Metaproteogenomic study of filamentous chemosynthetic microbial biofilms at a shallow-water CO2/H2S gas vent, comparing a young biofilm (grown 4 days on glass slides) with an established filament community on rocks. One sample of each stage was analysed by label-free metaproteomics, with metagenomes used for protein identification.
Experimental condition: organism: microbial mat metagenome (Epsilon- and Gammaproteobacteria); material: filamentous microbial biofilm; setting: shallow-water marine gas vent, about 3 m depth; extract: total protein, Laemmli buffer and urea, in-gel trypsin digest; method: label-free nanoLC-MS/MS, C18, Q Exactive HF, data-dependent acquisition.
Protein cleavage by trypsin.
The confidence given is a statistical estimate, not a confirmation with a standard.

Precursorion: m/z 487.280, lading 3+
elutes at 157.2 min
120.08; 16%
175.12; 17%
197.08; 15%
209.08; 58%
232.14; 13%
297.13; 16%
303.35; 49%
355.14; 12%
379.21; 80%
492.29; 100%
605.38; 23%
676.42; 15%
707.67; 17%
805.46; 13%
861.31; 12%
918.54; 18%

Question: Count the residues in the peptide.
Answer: 14 residues long.

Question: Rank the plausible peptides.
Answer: LGANSVLEALLFGR (prob. 0.99)

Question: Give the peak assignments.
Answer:
imm. F: 120.08
y1: 175.12
y2: 232.14
y3: 379.21
y4: 492.29
y5: 605.38
y6: 676.42
y7: 805.46
y8: 918.54

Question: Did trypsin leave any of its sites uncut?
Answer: None present.

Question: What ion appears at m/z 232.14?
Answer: Ion: y2. m/z: 232.14. Corresponds to the last 2 residues (GR), charge 1+.

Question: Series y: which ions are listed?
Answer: y1, y2, y3, y4, y5, y6, y7 and y8.